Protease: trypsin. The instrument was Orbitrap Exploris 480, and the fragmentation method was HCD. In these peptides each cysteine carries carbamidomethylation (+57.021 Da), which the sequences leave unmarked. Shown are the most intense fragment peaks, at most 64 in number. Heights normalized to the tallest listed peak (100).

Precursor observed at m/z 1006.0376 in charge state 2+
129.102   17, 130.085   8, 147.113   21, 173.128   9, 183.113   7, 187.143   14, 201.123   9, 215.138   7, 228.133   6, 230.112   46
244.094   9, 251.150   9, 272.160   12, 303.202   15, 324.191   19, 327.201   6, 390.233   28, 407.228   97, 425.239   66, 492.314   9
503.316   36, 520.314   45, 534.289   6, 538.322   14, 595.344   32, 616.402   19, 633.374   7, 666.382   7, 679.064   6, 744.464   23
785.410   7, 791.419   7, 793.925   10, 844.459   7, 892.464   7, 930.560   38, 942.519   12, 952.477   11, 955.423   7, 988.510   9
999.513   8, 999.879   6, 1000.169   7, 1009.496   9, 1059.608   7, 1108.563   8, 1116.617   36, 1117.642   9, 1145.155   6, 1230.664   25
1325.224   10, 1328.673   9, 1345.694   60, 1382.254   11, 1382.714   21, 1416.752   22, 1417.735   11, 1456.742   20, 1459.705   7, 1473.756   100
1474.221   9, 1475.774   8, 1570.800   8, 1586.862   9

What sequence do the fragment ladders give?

The neutral mass calculated from the precursor m/z 1006.0376 and charge 2+ is 2010.061 Da.

y ions, from the C-terminus, starting at water plus a proton (19.018):
y1 147.113: +128.095 = K
y 303.202: +156.089 = a gap that fits R, or G + V (order open)
y 390.233: +87.031 = S
y 503.316: +113.083 = L/I
y 616.402: +113.086 = L/I
y 744.464: +128.062 = Q
y 930.560: +186.096 = a gap that fits W, or S + V (order open)
y 1059.608: +129.048 = E
y 1116.617: +57.009 = G
y 1230.664: +114.047 = N
y 1345.694: +115.030 = D
y 1473.756: +128.062 = a gap that fits Q, or A + G (order open)
MH+ - last y ion: 537.31 = an open gap

In the b series, reading runs from the N-terminus and begins at a proton (1.007):
b 324.191: +323.184 = an open gap
b 425.239: +101.048 = T
b 538.322: +113.083 = L/I
b 595.344: +57.022 = G
b 666.382: +71.038 = A
b 952.477: +286.095 = an open gap

These singly charged ions give only part of the sequence: [gap 323.184]TLGADNGE[gap 186.096]QLLS[gap 156.089]K. L is written for L/I.

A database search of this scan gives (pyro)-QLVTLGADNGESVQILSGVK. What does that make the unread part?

(pyro)-QLV accounts for the 323.184 gap (calc. 323.185).
SV accounts for the 186.096 gap (calc. 186.100).
GV accounts for the 156.089 gap (calc. 156.090).
Its calculated mass is 2010.063 Da, and the precursor gives 2010.061.

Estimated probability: 0.99
Peak annotations:
129.102 → y1-18
130.085 → y1-17
147.113 → y1
173.128 → internal-VT-28
183.113 → internal-VT-18
187.143 → internal-TL-28
201.123 → internal-VT
215.138 → internal-TL
228.133 → internal-VQ
244.094 → internal-GAD
272.160 → internal-TLG
303.202 → y3
324.191 → b3
390.233 → y4
407.228 → b4-18
425.239 → b4
503.316 → y5
520.314 → b5-18
538.322 → b5
595.344 → b6
616.402 → y6
666.382 → b7
744.464 → y7
785.410 → y16-17(2+)
793.925 → y16(2+)
844.459 → y17(2+)
930.560 → y9
952.477 → b10
1059.608 → y10
1116.617 → y11
1230.664 → y12
1328.673 → y13-17
1345.694 → y13
1416.752 → y14
1456.742 → y15-17
1473.756 → y15
1586.862 → y16